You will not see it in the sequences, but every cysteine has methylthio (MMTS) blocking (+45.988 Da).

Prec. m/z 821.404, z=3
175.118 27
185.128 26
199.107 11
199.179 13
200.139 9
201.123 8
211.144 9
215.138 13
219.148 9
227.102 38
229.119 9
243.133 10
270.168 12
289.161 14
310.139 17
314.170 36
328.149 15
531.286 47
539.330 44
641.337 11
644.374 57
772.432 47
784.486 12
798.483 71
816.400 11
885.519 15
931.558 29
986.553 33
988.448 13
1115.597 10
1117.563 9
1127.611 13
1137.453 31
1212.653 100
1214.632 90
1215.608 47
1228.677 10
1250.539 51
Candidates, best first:
1) VYQHLAM[+15.9949]ECLPETLQIEINR	0.99
Intensity explained: 58%
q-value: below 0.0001
Measured neutral mass: 2461.190 Da
Fragment assignments: 175.12 -> y1 +R, 289.16 -> y2 +N, 531.29 -> y4 +EI, 644.37 -> y5 +I, 772.43 -> y6 +Q, 885.52 -> y7 +L, 986.55 -> y8 +T, 1115.60 -> y9 +E, 1212.65 -> y10 +P, 641.34 -> b5, 988.45 -> b8 +AM[+15.9949]E, 1137.45 -> b9 +C, 1250.54 -> b10 +L, 185.13 -> int LA, 199.11 -> int PE-CO, 211.14 -> int LP, 215.14 -> int TL, 227.10 -> int PE, 243.13 -> int IE, 310.14 -> int PET-H2O, 328.15 -> int PET

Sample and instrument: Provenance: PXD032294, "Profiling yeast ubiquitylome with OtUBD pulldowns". The biological material was derived from Saccharomyces cerevisiae. Conditions of this sample: material: whole cell lysate, affinity pulldown eluate; medium: YPD; time: mid-exponential phase. Enzyme: trypsin. Instrument used: Q Exactive.